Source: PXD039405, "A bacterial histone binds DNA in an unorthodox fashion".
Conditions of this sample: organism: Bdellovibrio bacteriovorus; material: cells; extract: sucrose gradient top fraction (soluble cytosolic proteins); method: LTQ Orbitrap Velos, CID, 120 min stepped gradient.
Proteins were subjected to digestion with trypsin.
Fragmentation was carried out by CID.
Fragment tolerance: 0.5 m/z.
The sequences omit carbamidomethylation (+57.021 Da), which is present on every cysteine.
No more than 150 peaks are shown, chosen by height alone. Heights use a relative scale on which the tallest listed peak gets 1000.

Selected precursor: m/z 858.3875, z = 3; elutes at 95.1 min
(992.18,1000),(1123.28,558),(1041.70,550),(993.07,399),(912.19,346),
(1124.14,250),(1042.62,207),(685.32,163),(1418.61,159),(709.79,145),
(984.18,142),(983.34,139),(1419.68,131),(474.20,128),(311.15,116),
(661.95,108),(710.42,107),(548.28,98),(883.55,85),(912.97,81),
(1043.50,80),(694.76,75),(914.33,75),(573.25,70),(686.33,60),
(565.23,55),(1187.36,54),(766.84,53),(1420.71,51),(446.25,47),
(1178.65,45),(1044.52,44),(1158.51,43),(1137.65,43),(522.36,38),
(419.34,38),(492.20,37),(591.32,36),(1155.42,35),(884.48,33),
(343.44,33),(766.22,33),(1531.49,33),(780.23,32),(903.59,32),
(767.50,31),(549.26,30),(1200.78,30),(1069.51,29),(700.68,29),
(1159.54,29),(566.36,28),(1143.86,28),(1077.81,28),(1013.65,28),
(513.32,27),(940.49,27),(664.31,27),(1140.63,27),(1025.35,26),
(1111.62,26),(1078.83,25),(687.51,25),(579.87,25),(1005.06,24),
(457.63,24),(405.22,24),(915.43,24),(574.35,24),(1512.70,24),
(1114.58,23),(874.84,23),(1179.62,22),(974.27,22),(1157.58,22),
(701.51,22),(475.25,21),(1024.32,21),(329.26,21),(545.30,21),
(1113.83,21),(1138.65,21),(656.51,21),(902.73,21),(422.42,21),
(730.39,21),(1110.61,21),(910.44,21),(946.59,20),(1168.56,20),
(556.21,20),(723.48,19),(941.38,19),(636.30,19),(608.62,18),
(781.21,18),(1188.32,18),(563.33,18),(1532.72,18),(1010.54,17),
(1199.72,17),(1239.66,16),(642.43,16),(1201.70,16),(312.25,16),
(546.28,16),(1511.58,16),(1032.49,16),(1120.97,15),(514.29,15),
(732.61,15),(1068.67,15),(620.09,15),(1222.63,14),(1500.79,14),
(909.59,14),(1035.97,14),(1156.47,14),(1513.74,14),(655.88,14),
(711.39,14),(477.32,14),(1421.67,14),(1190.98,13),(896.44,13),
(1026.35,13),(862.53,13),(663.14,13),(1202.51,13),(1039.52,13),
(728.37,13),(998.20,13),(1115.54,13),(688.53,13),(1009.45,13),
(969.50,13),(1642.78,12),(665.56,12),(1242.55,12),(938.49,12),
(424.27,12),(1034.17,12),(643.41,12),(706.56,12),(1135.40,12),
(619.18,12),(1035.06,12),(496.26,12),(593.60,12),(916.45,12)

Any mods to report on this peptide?
None.

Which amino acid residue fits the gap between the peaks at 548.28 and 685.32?
A residue mass of 137.06, that of histidine (H), matches the observed gap of 137.04.

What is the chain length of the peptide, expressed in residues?
Number of residues: 22.

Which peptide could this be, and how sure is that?
EAQYVCGPHLPYDEASAHEMIR (confidence 0.99)

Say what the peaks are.
992.18 (y17++); 1123.28 (y19++); 1041.70 (y18++); 912.19 (y16++); 685.32 (y5); 1418.61 (y12); 709.79 (y12++); 983.34 (y17-NH3++ or y17-H2O++); 1419.68 (y12 M+1); 474.20 (b4-H2O); 311.15 (b3-H2O); 548.28 (y4); 883.55 (y15++); 573.25 (b5-H2O); 686.33 (y5 M+1); 1158.51 (y10); 419.34 (y3); 492.20 (b4); 591.32 (b5); 1155.42 (b10); 549.26 (y4 M+1); 1159.54 (y10 M+1); 574.35 (b5-H2O M+1); 329.26 (b3); 1156.47 (b10 M+1)

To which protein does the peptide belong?
Asparaginase (Bd2485, Q6MKB9, Bdellovibrio bacteriovorus), residues 131 to 152.

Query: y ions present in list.
y3, y4, y5, y10, y12, y15, y16, y17, y18 and y19.